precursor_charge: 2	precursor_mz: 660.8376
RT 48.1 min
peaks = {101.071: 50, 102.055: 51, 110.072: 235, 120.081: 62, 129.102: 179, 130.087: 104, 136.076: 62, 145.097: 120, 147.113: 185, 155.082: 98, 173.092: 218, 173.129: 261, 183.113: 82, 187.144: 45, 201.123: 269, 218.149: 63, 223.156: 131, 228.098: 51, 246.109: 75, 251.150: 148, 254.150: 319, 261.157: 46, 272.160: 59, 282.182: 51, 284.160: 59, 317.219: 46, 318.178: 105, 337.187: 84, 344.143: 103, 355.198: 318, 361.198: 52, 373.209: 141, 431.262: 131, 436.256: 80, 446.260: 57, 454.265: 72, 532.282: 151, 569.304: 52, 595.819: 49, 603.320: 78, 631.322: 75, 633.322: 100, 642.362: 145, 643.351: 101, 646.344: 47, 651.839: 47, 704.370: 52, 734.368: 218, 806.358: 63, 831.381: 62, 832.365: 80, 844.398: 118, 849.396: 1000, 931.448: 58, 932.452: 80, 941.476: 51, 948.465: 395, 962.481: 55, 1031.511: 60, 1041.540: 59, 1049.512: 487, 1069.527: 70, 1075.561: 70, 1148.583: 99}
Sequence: ATVTVN(+0.98)TSDLGNK [0.99]
PTMs: deamidation on N6; Molecular formula: C54H93N15O23; Calculated monoisotopic mass: 1319.6569 Da; Precursor mass error: +2.9 ppm; Explained intensity: 64%; Backbone bonds with an ion: 10 of 12; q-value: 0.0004; Source protein: Inositol 1,4,5-trisphosphate-gated calcium channel ITPR1 (Itpr1, P11881)
Annotation: {"147.113": "y1", "261.157": "y2", "318.178": "y3", "431.262": "y4", "633.322": "y6", "734.368": "y7", "849.396": "y8", "948.465": "y9", "1049.512": "y10", "1148.583": "y11", "173.092": "b2", "272.160": "b3", "373.209": "b4", "129.102": "y1-H2O", "130.087": "y1-NH3", "831.381": "y8-H2O", "832.365": "y8-NH3", "1031.511": "y10-H2O", "155.082": "b2-H2O", "254.150": "b3-H2O", "355.198": "b4-H2O", "454.265": "b5-H2O", "145.097": "a2", "173.129": "TV-CO internal", "183.113": "TV-H2O internal", "201.123": "TV internal"}

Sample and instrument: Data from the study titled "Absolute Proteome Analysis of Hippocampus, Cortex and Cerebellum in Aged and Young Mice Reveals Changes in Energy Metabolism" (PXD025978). In terms of species, the sample is from Mus musculus. The sample: strain: C57BL/10J; extract: SDS lysate, MED FASP LysC and trypsin digest. Proteins were subjected to digestion with trypsin. Instrument = Q Exactive HF; fragmentation = HCD.